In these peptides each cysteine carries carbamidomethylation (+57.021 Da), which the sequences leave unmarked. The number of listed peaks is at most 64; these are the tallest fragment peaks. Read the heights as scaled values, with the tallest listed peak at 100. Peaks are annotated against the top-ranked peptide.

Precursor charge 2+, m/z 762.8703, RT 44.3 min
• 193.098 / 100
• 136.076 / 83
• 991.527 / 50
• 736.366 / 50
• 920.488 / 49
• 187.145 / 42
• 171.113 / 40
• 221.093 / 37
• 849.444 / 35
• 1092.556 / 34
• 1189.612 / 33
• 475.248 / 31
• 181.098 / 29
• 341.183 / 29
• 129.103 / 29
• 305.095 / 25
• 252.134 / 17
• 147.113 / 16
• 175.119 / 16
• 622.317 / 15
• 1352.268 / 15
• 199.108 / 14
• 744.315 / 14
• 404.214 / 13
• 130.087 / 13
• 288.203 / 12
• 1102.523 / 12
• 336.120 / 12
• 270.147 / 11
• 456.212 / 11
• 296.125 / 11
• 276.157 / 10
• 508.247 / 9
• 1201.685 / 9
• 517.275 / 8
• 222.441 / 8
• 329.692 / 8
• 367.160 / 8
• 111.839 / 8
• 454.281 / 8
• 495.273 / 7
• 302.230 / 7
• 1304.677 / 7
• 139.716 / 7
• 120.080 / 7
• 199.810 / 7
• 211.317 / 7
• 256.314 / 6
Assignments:
147.11 y1
276.16 y2
404.21 y3
475.25 y4
622.32 y5
736.37 y6
849.44 y7
920.49 y8
991.53 y9
1092.56 y10
1189.61 y11
221.09 b2
336.12 b3
129.10 y1-H2O
130.09 y1-NH3
193.10 a2
171.11 int. PT-CO
181.10 int. PT-H2O
199.11 int. PT
252.13 int. PTA-H2O
270.15 int. PTA
341.18 int. PTAA
120.08 imm. F
136.08 imm. Y
Shortlist:
1) GYDPTAAINFAQEK, probability 0.99
Modifications: none; Chemical formula: C68H101N17O23; Matched intensity: 74%; Protein match: CTLH domain-containing protein (SMACR_07179, A0A8S8ZS02); Order not shown by the fragments: G1-Y2

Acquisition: Sample: Sordaria macrospora. The sample: genotype: wild type; medium: SWG medium. Peptides were produced with trypsin as the protease. The mass spectrometer used was Q Exactive HF, with HCD as the fragmentation method.